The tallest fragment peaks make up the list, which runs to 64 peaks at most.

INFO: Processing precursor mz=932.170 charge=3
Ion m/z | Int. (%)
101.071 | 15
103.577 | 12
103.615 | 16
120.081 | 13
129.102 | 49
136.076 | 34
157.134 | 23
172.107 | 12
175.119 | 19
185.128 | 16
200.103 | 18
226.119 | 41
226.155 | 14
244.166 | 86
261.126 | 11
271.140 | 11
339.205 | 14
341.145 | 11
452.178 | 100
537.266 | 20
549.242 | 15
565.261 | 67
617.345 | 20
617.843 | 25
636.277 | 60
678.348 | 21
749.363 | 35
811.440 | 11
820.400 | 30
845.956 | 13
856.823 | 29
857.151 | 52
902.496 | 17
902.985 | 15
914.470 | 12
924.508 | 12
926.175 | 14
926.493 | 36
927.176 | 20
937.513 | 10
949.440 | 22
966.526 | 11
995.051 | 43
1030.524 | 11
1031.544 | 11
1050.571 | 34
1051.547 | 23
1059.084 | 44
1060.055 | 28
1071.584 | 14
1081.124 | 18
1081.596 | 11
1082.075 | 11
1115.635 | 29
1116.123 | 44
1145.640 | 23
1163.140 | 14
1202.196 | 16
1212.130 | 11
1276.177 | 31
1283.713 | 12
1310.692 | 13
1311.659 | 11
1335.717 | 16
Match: [Gln->pyro-Glu]-QDPQLIQGKLANGLTYFIRPNAEPK (almost certain, 99%)
Formula: C127H200N34O37
Calculated mass: 2793.4814 Da
Explained intensity: 57%
Bond coverage: 13 of 24
Order taken from the database: Q1-Q4, A11-L14, R19-E23, P24-K25
Assignments:
244.17,y2
811.44,y7
924.51,y8
1071.58,y9
617.84,y10++
1335.72,y11
845.96,y15++
902.50,y16++
966.53,y17++
995.05,y18++
1059.08,y19++
1115.64,y20++
452.18,b4
565.26,b5
678.35,b6
1276.18,b23++
129.10,y1-H2O
226.16,y2-H2O
1050.57,y19-NH3++
1163.14,y21-H2O++
537.27,a5
926.18,prec-H2O+++
926.49,prec-NH3+++
157.13,internal LA-CO
185.13,internal LA
226.12,internal PQ
339.21,internal PQL
341.15,internal DPQ
101.07,Q immonium
120.08,F immonium
136.08,Y immonium

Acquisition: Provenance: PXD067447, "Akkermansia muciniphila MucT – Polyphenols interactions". In terms of species, the sample is from Akkermansia muciniphila ATCC BAA-835. The peptides result from digestion with trypsin. Spectra from Orbitrap Exploris 480, fragmentation method HCD.